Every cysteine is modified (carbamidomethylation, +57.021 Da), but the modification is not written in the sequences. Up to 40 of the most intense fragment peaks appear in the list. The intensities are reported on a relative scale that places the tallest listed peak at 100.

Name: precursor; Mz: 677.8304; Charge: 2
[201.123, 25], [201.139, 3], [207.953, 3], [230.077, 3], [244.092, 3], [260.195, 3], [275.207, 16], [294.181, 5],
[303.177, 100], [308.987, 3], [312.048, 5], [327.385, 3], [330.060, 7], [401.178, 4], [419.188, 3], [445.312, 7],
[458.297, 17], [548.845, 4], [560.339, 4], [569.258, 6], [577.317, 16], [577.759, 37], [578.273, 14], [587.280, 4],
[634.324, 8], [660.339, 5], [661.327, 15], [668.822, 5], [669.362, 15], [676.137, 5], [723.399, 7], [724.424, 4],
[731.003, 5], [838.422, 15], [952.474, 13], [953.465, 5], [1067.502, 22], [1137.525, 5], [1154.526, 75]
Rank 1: SLSDNDYDGIKK
ID confidence: 0.99
Error: +3.7 ppm
Cleavages seen: 9 of 11
Organism: Homo sapiens
Neutral mass: 1353.646 Da
Fragment assignments: b2 201.123 | int. DN 230.077 | y2 275.207 | y4 445.312 | y5 560.339 | y10-NH3++ 569.258 | y10++ 577.759 | y11++ 634.324 | prec-H2O++ 668.822 | y6 723.399 | y7 838.422 | y8 952.474 | y9 1067.502 | y10-NH3 1137.525 | y10 1154.526

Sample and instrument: Sample from Homo sapiens. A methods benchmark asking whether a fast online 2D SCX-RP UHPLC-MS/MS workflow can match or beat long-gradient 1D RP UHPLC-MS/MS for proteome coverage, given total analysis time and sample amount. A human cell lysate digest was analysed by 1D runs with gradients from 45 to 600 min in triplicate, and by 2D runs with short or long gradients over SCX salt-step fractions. Sample conditions: material: cell lysate tryptic digest; method: 1D RP UHPLC-MS/MS, 180 min gradient. Peptides were fragmented with HCD.